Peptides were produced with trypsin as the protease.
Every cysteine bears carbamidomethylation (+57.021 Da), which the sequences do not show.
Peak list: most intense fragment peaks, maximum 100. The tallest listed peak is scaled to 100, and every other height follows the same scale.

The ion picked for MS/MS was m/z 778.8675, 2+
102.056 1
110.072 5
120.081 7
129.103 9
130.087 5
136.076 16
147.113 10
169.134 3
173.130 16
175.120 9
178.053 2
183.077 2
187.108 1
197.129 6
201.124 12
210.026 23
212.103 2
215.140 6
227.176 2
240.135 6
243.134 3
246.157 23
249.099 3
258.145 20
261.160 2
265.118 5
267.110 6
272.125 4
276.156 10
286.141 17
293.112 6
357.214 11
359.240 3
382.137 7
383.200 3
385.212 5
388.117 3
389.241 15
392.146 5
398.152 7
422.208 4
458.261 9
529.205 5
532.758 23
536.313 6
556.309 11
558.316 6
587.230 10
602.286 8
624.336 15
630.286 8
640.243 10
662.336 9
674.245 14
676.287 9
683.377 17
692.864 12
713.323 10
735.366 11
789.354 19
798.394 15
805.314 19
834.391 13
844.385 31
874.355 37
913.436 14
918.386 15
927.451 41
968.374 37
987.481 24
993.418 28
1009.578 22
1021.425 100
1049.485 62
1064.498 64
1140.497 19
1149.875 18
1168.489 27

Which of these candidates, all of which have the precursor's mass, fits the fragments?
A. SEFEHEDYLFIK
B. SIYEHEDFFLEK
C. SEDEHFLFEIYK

B, SIYEHEDFFLEK.

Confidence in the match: 0.99
Matched peaks:
imm(E) 102.056
imm(H) 110.072
imm(F) 120.081
y1-H2O 129.103
y1-NH3 130.087
imm(Y) 136.076
y1 147.113
a2 173.130
b2 201.124
LE-CO internal 215.140
LE internal 243.134
EH-H2O internal 249.099
y2-H2O 258.145
FL internal 261.160
YE-CO internal 265.118
EH internal 267.110
y2 276.156
YE internal 293.112
HED internal 382.137
y3 389.241
EDF internal 392.146
HEDF internal 529.205
y8++ 532.758
y4 536.313
b5 630.286
y5 683.377
y6 798.394
b7 874.355
y7 927.451
b8 1021.425
y8 1064.498
a9 1140.497
b9 1168.489